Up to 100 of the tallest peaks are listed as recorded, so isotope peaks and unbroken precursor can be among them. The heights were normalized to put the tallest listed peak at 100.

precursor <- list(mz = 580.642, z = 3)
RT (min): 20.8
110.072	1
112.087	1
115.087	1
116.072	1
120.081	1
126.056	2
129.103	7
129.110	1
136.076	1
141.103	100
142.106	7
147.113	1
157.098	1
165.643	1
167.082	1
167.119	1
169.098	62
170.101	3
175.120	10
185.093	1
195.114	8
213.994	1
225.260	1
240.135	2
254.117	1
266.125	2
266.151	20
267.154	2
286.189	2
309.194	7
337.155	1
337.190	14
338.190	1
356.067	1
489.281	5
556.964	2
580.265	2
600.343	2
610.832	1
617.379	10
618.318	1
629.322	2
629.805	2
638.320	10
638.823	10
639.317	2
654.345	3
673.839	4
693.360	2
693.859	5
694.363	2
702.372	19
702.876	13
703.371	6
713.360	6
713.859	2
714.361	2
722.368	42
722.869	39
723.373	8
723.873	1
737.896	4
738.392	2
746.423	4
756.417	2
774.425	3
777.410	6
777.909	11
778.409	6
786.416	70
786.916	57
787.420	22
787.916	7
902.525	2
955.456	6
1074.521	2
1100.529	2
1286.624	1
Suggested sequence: APPAPSSTEREQSVRK
Match probability: 0.90
Modifications: none
Formula: C72H122N24O26
Monoisotopic mass: 1738.8962 Da
Intensity explained: 72%
Cleavages seen: 8 of 15
From protein: TBC1 domain family member 14 (TBC1D14, Q9P2M4)
Position in protein: 111-126
Protein's organism: Homo sapiens
Observed mass: 1738.904 Da
Order not fixed by the main ion series: P5-E9, Q12-R15
Ions assigned:
ion	m/z
R-NH3 immonium	112.087
y_1-H2O	129.103
a_2	141.103
a_2+i	142.106
y_1	147.113
int. PS-CO	157.098
int. PS-H2O	167.082
int. PP-CO	167.119
b_2	169.098
b_2+i	170.101
int. PS	185.093
int. PP	195.114
b_3	266.151
b_3+i	267.154
y_2-NH3	286.189
y_5(2+)	309.194
b_4	337.190
b_4+i	338.190
y_15(3+)	556.964
y_5-NH3	600.343
y_5	617.379
y_12-H2O(2+)	693.360
y_12-NH3(2+)	693.859
y_12-NH3(2+)+i	694.363
y_12(2+)	702.372
y_12(2+)+i	702.876
y_13(2+)	737.896
y_13(2+)+i	738.392
y_6	746.423
y_14-H2O(2+)	777.410
y_14-NH3(2+)	777.909
y_14-NH3(2+)+i	778.409
y_14(2+)	786.416
y_14(2+)+i	786.916
y_14(2+)+2i	787.420
y_14(2+)+3i	787.916
y_7	902.525

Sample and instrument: Sampled organism(s): Homo sapiens. The spectra were recorded with HCD fragmentation.